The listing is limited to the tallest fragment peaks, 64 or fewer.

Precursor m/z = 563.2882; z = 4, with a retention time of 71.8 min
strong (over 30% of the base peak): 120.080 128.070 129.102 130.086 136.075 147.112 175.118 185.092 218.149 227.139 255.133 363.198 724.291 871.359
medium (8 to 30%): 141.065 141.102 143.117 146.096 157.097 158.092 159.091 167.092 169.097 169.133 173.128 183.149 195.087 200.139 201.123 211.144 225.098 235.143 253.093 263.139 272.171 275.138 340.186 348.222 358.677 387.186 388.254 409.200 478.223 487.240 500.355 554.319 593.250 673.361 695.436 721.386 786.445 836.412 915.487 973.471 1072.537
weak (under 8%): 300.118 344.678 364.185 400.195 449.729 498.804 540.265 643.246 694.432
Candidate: (+26)-TGISHGHTVYVVHDGFEGLAK - 0.80
Precursor neutral mass: 2249.124 Da
Explained peaks: 120.080 (immonium F), 128.070 (b1), 129.102 (y1-H2O), 130.086 (y1-NH3), 136.075 (immonium Y), 147.112 (y1), 157.097 (a2), 185.092 (b2), 200.139 (y2-H2O), 201.123 (y2-NH3), 218.149 (y2), 358.677 (b7++), 364.185 (int TVY), 388.254 (y4), 400.195 (b8-H2O++), 409.200 (b8++), 449.729 (b9-H2O++), 487.240 (y9++), 540.265 (b10++), 721.386 (y7), 836.412 (y8), 973.471 (y9), 1072.537 (y10)

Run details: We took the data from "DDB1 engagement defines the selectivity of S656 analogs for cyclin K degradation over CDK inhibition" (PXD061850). The sample was prepared from Homo sapiens. Sample conditions: strain: OCI-AML5; material: cells. enzyme=trypsin. The spectra come from Q Exactive HF, and fragmentation was by HCD.